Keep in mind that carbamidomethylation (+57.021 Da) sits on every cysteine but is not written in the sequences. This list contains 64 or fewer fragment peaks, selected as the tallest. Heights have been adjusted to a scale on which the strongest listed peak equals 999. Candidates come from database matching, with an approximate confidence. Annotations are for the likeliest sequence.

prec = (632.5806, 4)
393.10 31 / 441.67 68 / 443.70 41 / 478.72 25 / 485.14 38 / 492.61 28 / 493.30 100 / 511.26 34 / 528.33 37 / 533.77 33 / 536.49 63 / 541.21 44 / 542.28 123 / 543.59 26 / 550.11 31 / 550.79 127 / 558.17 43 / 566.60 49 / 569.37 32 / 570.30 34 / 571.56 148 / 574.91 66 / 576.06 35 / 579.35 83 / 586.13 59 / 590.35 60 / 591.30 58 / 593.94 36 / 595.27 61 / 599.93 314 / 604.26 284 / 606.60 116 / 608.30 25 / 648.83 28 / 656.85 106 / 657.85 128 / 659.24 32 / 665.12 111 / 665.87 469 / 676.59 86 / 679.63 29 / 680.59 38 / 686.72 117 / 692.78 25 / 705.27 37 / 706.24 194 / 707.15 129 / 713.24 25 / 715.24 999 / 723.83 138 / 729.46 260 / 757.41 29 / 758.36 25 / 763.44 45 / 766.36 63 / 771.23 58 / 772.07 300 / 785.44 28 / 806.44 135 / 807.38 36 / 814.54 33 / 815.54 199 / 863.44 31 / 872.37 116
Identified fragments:
m/z 528.33: b5
m/z 571.56: y9^2
m/z 599.93: b11^2
m/z 686.72: y18^3
m/z 715.24: y12^2
m/z 785.44: b7
m/z 872.37: y15^2
Sequence: DVKKGEKNSIVTSYNRNFTGRN (0.99)
Modified residues: none | Mass error: -0.2 ppm | Backbone bonds with an ion: 6 of 21 | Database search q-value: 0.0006 | From protein: Aconitate hydratase, mitochondrial (SPAC24C9.06c, O13966) | Location: 466-487 | Stretches of unproven order: D1-K4, E6-K7, N8-I10, T12-S13, Y14-N22

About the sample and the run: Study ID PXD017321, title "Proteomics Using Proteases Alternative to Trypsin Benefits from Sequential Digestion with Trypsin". Sample origin: Schizosaccharomyces pombe OY26. Sample conditions: strain: oy26; material: whole cell lysate; extract: in-gel digest with AspN. Cleaved with Asp-N. These are CID spectra acquired on LTQ Orbitrap Elite. Fragment masses are of low resolution, good to about 0.5 m/z.